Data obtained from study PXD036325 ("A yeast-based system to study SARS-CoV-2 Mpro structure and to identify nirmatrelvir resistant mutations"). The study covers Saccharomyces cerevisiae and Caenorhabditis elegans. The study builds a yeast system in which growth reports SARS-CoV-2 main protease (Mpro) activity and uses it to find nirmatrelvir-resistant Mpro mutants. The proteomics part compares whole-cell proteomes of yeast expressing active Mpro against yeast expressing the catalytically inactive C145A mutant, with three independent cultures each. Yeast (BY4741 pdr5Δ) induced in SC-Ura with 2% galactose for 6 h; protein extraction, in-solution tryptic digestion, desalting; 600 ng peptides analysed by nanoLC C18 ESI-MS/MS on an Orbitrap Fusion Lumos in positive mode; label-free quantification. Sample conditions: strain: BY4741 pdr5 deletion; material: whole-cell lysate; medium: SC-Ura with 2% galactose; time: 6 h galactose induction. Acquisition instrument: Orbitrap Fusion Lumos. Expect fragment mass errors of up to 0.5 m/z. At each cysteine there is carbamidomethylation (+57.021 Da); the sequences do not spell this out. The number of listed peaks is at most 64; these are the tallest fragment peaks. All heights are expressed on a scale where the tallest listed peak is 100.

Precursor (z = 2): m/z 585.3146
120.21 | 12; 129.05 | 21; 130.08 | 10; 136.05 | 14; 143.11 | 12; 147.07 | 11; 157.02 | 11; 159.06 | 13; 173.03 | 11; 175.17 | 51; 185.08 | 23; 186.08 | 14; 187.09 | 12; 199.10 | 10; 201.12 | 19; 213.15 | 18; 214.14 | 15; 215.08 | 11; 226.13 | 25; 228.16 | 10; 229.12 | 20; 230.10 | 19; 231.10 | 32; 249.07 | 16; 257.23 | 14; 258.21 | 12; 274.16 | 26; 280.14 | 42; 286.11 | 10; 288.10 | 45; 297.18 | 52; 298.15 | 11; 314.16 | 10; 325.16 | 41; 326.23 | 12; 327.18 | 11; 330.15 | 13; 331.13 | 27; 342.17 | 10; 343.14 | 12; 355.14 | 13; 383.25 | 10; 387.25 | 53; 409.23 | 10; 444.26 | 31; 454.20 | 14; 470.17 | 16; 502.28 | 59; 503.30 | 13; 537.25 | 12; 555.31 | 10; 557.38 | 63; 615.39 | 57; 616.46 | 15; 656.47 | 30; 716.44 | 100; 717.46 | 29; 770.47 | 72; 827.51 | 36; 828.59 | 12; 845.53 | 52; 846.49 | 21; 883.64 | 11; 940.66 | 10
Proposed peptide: [Ammonia-loss]-QNVETLDIVR
Confidence: secure
Chemical formula: C50H84N14O18 | Monoisotopic mass: 1168.6088 Da | Intensity explained: 42% | Backbone bonds with an ion: 8 of 9
Fragment assignments:
120.21 | 12 n/a; 129.05 | 21 n/a; 130.08 | 10 n/a; 136.05 | 14 n/a; 143.11 | 12 n/a; 147.07 | 11 n/a; 157.02 | 11 n/a; 159.06 | 13 n/a; 173.03 | 11 n/a; 175.17 | 51 y1; 185.08 | 23 n/a; 186.08 | 14 n/a; 187.09 | 12 n/a; 199.10 | 10 n/a; 201.12 | 19 n/a; 213.15 | 18 n/a; 214.14 | 15 n/a; 215.08 | 11 n/a; 226.13 | 25 b2; 228.16 | 10 n/a; 229.12 | 20 n/a; 230.10 | 19 n/a; 231.10 | 32 n/a; 249.07 | 16 n/a; 257.23 | 14 n/a; 258.21 | 12 n/a; 274.16 | 26 y2; 280.14 | 42 n/a; 286.11 | 10 n/a; 288.10 | 45 n/a; 297.18 | 52 a3; 298.15 | 11 n/a; 314.16 | 10 n/a; 325.16 | 41 b3; 326.23 | 12 n/a; 327.18 | 11 n/a; 330.15 | 13 n/a; 331.13 | 27 n/a; 342.17 | 10 n/a; 343.14 | 12 n/a; 355.14 | 13 n/a; 383.25 | 10 n/a; 387.25 | 53 y3; 409.23 | 10 n/a; 444.26 | 31 n/a; 454.20 | 14 b4; 470.17 | 16 n/a; 502.28 | 59 y4; 503.30 | 13 y4 iso1; 537.25 | 12 b5-H2O; 555.31 | 10 b5; 557.38 | 63 n/a; 615.39 | 57 y5; 616.46 | 15 y5 iso1; 656.47 | 30 n/a; 716.44 | 100 y6; 717.46 | 29 y6 iso1; 770.47 | 72 n/a; 827.51 | 36 n/a; 828.59 | 12 n/a; 845.53 | 52 y7; 846.49 | 21 y7 iso1; 883.64 | 11 n/a; 940.66 | 10 n/a